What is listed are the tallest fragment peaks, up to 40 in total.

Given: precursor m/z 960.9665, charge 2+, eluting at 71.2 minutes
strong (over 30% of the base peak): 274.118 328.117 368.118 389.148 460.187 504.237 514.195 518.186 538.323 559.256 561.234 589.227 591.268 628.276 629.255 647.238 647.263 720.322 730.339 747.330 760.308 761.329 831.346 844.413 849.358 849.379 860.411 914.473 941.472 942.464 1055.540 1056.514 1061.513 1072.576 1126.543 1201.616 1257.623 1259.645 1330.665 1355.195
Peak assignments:
504.237: y4
591.268: y5 +S
720.322: y6 +E
849.358: y7 +E
1061.513: y9 +VL
1257.623: y11 +PV
860.411: b8
1072.576: b10 +VL
1201.616: b11 +E
1330.665: b12 +E
831.346: y7-H2O
559.256: b5-H2O
647.263: b6-NH3
941.472: b9-H2O
942.464: b9-NH3
1055.540: b10-NH3
274.118: internal-SW
518.186: internal-ESWD
538.323: internal-PVVLE
Rank 1: LFNDSSPVVLEESWDAL
Probability: 90%
Modified residues: none
Calculated monoisotopic mass: 1919.9153 Da
Precursor mass error: +1.7 ppm
Explained intensity: 52%
Bonds covered: 6 of 16
Protein match: Stalled ribosome sensor GCN1 (GCN1, Q92616)
Location: 2200-2216
Residues whose order the peaks leave open: L1-S6, P7-V8, V9-L10, W14-L17

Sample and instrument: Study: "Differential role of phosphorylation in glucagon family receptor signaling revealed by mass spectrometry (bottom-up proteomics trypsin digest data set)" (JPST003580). The sample comes from Homo sapiens. Sample details: strain: FreeStyle 293-F; material: cells; treatment: vehicle (DMSO); time: 10 min. The proteins underwent trypsin digestion.